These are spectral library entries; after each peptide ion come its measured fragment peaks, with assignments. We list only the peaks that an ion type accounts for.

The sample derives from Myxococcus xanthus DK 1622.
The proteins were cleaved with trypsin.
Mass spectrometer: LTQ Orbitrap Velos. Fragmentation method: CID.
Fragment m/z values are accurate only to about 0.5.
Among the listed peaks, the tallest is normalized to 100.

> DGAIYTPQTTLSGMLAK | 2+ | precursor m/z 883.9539
357.13	5	b4
492.33	5	a5
519.31	3	y5
520.24	7	b5
603.21	19	b6-H2O
621.24	26	b6
624.50	11	y12²⁺
718.52	5	b7
719.40	6	y7
921.61	4	y9
1146.67	100	y11
1147.64	8	y11 13C
1161.72	3	b11
1247.71	45	y12
1248.85	7	y12 13C
1392.71	11	y13-H2O
1410.75	38	y13
1411.86	10	y13 13C
1436.64	4	b14
Certainty: 99%

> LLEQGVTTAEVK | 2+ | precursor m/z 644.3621
199.26	18	a2
227.31	27	b2
246.28	14	y2
356.21	24	b3
375.32	16	y3
446.24	22	y4
456.23	7	a4
466.20	9	b4-H2O
484.35	16	b4
547.25	33	y5
587.77	11	y11²⁺
612.41	13	a6
648.26	6	y6
724.44	5	b7-NH3
747.43	21	y7
748.61	8	y7 13C
804.44	100	y8
805.44	44	y8 13C
913.59	10	b9
932.49	52	y9
1042.57	12	b10
1061.61	86	y10
1062.76	49	y10 13C
1141.67	12	b11
1142.75	9	b11 13C
Certainty: 99%

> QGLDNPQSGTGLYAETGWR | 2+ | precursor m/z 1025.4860
396.33	16	b4-H2O
414.41	10	b4
418.31	11	y3
510.30	11	b5-H2O
511.19	23	b5-NH3
519.43	46	y4
520.51	10	y4 13C
528.29	17	b5
608.63	11	b6-NH3
630.36	6	y5-H2O
648.43	42	y5
701.57	7	y6-H2O
719.42	72	y6
720.26	15	y6 13C
736.54	17	b7-NH3
737.49	6	b7-NH3 13C
753.63	20	b7
761.95	29	y14²⁺
819.29	9	y15²⁺
822.54	7	b8-H2O
823.58	28	b8-NH3
840.55	9	b8
864.73	6	y7-H2O
882.48	57	y7
924.07	7	y17-H2O²⁺
980.63	6	b10-H2O
981.73	17	b10-NH3
982.65	9	b10-NH3 13C
995.71	23	y8
1016.89	10	prec-H2O²⁺
1052.76	53	y9
1053.78	36	y9 13C
1151.84	9	b12-NH3
1153.76	20	y10
1168.80	13	b12
1192.82	10	y11-H2O
1210.67	92	y11
1211.59	31	y11 13C
1279.81	10	y12-H2O
1297.67	77	y12
1298.86	36	y12 13C
1331.80	11	b13
1332.79	8	b13 13C
1385.83	9	b14-NH3
1505.87	13	y14-NH3
1513.89	11	b15-H2O
1522.96	100	y14
1523.94	60	y14 13C
1614.99	7	b16-H2O
1636.97	63	y15
1637.84	45	y15 13C
1752.09	6	y16
1753.12	7	y16 13C
1857.94	11	b18-H2O
Certainty: 99%